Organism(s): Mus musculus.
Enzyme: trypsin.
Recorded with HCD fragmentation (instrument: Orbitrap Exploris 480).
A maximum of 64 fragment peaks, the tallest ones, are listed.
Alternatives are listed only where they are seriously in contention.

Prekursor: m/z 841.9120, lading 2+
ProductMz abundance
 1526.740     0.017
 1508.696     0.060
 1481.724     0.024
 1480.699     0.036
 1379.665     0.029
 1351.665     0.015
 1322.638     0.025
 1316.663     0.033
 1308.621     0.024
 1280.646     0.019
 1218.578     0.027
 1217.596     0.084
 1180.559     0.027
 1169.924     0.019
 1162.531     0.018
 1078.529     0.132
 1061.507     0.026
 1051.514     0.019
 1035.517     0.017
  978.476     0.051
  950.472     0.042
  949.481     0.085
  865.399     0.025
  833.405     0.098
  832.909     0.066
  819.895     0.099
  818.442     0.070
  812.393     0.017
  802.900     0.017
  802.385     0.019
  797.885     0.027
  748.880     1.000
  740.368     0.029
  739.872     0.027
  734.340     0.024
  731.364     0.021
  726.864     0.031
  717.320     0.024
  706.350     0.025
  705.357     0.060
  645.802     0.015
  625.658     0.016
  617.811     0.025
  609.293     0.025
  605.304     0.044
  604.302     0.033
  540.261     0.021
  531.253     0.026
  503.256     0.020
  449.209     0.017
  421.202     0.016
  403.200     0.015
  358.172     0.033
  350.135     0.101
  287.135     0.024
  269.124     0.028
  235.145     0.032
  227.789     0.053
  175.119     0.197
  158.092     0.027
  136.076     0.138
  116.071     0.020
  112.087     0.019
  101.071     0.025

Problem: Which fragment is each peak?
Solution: 101.071 immonium Q | 112.087 immonium R-NH3 | 136.076 immonium Y | 158.092 y1-NH3 | 175.119 y1 | 287.135 y2-NH3 | 350.135 b3 | 358.172 y3-NH3 | 449.209 b4 | 503.256 y4 | 531.253 b9-H2O++ | 540.261 b9++ | 604.302 y5 | 605.304 b5 | 609.293 y10-NH3++ | 617.811 y10++ | 645.802 b11-H2O++ | 705.357 y6 | 706.350 a6 | 717.320 b6-NH3 | 734.340 b6 | 739.872 y12-H2O++ | 740.368 y12-NH3++ | 748.880 y12++ | 797.885 y13-NH3++ | 818.442 y7 | 832.909 precursor-H2O++ | 833.405 precursor-NH3++ | 865.399 b7 | 949.481 y8 | 950.472 a8 | 978.476 b8 | 1061.507 b9-H2O | 1078.529 y9 | 1180.559 b10 | 1217.596 y10-NH3 | 1308.621 b11 | 1316.663 y11-NH3 | 1351.665 a12 | 1379.665 b12 | 1508.696 b13

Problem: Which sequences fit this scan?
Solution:
1. ADYVREMLTTQAER (confidence 99%)

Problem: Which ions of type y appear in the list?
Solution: y1, y4, y5, y6, y7, y8, y9, y10 and y12.

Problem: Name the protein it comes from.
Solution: Myosin regulatory light chain 2, ventricular/cardiac muscle isoform (Myl2, P51667), residues 116 to 129.